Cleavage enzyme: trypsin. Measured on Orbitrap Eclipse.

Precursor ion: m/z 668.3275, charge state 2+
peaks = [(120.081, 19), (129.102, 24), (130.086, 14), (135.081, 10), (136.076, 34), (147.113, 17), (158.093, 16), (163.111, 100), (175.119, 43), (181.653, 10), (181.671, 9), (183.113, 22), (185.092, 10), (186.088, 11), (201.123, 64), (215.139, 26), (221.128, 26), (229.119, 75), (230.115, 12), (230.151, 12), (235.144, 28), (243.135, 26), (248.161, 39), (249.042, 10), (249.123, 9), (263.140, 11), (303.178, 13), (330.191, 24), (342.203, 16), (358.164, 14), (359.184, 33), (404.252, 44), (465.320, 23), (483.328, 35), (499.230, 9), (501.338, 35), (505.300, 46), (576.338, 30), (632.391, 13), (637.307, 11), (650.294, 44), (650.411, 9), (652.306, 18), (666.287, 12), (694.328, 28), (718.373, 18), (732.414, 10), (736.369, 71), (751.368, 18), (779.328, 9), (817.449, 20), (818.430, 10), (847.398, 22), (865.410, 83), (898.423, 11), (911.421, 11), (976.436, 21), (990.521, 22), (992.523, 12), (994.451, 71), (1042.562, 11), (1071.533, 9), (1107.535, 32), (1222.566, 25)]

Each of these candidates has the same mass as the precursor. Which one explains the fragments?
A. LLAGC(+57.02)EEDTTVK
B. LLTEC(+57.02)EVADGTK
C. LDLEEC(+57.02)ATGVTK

C (LDLEEC(+57.02)ATGVTK).

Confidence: confident
Peak assignments:
m/z 865.410: y8
m/z 229.119: b2
m/z 994.451: y9
m/z 736.369: y7
m/z 201.123: a2
m/z 505.300: y5
m/z 404.252: y4
m/z 248.161: y2
m/z 1107.535: y10
m/z 576.338: y6
m/z 215.139: int. LE-CO
m/z 243.135: int. LE
m/z 1222.566: y11
m/z 129.102: y1-H2O
m/z 847.398: y8-H2O
m/z 976.436: y9-H2O
m/z 147.113: y1
m/z 342.203: b3
m/z 358.164: int. DLE
m/z 130.086: y1-NH3
m/z 230.115: int. ATG
m/z 230.151: y2-H2O